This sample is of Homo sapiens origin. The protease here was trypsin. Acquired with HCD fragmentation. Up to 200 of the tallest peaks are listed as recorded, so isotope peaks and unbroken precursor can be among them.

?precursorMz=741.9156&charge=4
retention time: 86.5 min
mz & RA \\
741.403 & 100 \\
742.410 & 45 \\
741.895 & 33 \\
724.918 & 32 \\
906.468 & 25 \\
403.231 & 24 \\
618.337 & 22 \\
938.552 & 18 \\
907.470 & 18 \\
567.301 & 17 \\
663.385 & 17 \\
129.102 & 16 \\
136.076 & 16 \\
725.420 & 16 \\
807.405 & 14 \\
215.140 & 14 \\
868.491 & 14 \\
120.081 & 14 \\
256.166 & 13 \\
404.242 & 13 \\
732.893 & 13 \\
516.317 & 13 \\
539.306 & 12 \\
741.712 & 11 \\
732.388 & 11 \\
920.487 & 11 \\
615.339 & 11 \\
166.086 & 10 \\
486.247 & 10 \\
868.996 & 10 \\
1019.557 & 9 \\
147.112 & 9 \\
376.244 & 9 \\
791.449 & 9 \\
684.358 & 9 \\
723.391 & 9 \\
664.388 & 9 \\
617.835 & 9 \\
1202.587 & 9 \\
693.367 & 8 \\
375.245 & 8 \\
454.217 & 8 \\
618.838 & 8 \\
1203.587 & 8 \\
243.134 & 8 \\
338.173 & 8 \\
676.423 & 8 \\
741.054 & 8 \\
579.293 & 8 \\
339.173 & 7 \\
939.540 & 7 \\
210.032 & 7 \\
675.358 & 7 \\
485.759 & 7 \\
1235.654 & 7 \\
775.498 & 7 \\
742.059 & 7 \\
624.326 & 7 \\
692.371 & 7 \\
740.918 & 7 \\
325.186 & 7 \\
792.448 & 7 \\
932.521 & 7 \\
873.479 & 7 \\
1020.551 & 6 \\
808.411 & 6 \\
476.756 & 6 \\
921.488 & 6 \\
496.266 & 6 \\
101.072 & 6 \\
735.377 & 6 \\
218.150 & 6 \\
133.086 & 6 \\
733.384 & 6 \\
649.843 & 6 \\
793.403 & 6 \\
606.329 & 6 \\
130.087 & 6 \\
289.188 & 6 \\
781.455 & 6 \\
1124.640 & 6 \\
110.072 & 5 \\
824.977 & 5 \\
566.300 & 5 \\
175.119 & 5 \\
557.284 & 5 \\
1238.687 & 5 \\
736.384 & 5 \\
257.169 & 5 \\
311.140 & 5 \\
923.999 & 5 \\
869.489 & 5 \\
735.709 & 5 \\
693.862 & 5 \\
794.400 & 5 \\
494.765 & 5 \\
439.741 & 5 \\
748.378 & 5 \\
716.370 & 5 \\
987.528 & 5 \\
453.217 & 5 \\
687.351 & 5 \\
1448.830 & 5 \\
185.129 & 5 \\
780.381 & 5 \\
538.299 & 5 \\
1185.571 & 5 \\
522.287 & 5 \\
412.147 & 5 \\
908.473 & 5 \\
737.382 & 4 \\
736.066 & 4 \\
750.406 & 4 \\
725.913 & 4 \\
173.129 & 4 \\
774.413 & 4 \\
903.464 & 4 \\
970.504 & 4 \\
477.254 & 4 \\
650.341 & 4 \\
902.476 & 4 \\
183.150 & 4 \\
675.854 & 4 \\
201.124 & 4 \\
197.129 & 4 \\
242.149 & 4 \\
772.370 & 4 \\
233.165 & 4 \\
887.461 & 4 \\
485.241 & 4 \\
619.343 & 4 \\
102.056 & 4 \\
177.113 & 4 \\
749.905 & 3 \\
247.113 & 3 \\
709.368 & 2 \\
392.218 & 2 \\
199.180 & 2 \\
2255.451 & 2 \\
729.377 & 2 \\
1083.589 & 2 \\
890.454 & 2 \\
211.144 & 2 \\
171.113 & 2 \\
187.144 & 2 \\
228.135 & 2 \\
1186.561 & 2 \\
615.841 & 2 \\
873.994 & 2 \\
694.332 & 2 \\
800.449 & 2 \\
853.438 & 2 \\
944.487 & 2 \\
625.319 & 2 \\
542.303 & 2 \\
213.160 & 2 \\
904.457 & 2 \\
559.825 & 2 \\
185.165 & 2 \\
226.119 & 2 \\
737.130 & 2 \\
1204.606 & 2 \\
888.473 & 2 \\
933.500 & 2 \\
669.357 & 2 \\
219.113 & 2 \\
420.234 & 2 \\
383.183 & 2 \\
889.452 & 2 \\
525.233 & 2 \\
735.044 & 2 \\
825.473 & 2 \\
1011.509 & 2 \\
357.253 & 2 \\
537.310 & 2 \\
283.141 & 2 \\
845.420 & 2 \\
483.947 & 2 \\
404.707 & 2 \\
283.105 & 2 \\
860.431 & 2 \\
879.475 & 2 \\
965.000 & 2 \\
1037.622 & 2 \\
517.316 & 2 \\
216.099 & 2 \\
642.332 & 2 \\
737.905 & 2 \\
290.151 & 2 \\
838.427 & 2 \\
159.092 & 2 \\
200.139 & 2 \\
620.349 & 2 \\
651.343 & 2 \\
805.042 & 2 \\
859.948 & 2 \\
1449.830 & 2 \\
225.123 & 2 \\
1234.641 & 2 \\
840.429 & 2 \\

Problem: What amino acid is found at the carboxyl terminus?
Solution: That is lysine (K).

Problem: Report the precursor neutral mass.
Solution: 2963.633 Da. Working: subtract the proton mass 1.00728 from the m/z, then multiply by 4.

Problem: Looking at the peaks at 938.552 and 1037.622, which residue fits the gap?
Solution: The gap equals 99.070 and corresponds to valine (V), which has a residue mass of 99.068.

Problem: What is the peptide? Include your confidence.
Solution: ELVAHHLSTLQSSLPLNSVYVYRPLK 99%

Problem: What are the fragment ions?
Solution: 101.072 [Q immonium] | 102.056 [a(1)] | 110.072 [H immonium] | 129.102 [y(1)-18] | 130.087 [y(1)-17] | 136.076 [Y immonium] | 147.112 [y(1)] | 215.140 [a(2)] | 225.123 [b(2)-18] | 243.134 [b(2)] | 325.186 [int PLN] | 357.253 [y(3)] | 485.759 [b(9)-18^2+] | 494.765 [b(9)^2+] | 542.303 [b(10)-18^2+] | 606.329 [b(11)-18^2+] | 615.339 [b(11)^2+] | 615.841 [b(11)^2+ isotope] | 649.843 [b(12)-18^2+] | 650.341 [b(12)-18^2+ isotope] | 669.357 [b(6)-18] | 676.423 [y(5)] | 687.351 [b(6)] | 693.367 [b(13)-18^2+] | 724.918 [y(12)^2+] | 725.420 [y(12)^2+ isotope] | 749.905 [b(14)-18^2+] | 750.406 [b(14)-17^2+] | 775.498 [y(6)] | 781.455 [y(13)^2+] | 800.449 [b(7)] | 824.977 [y(14)^2+] | 825.473 [y(14)^2+ isotope] | 868.491 [y(15)^2+] | 868.996 [y(15)^2+ isotope] | 887.461 [b(8)] | 902.476 [b(24)^3+] | 923.999 [y(16)-17^2+] | 932.521 [y(16)^2+] | 938.552 [y(7)] | 970.504 [b(9)-18] | 1037.622 [y(8)] | 1083.589 [b(10)-18] | 1124.640 [y(9)] | 1238.687 [y(10)] | 1448.830 [y(12)] | 1449.830 [y(12) isotope]

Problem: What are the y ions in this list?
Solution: y1, y3, y5, y6, y7, y8, y9, y10, y12, y13, y14, y15 and y16.

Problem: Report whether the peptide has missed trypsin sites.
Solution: Count: 0.

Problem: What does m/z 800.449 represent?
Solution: m/z 800.449 is labelled b(7), which refers to the first 7 residues (ELVAHHL), charge 1+.

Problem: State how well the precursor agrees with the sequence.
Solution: The calculated m/z comes out at 741.9131, for an error of +3.4 ppm.